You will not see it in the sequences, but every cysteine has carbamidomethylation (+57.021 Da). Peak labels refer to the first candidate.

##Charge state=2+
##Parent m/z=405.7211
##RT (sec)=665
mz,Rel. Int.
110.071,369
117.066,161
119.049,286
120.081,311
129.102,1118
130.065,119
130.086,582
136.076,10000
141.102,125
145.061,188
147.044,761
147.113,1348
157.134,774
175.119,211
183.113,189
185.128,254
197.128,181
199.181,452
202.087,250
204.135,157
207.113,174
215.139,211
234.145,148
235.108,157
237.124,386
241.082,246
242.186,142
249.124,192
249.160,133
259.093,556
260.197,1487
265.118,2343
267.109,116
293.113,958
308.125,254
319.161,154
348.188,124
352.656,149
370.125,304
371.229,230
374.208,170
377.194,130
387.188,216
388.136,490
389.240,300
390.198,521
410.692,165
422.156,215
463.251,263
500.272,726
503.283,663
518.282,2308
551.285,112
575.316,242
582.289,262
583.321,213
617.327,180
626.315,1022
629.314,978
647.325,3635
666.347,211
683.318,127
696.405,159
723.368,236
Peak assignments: 147.113 y1 +K, 234.145 y2 +S, 463.251 y5 +SAA, 626.315 y6 +Y, 185.128 b2 +AL, 348.188 b3 +Y, 129.102 y1-18, 130.086 y1-17, 157.134 a2, 136.076 Y immonium
Suggested sequence: ALYSAASK, probability 0.25

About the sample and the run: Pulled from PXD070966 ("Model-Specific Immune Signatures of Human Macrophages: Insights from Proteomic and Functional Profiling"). The sample derives from Homo sapiens. Sample conditions: material: PBMC-derived macrophages; treatment: untreated; time: 48 h; medium: RPMI-1640 with 5% human serum and M-CSF. The enzyme used for digestion was trypsin. Data were collected with HCD fragmentation on Orbitrap Exploris 480.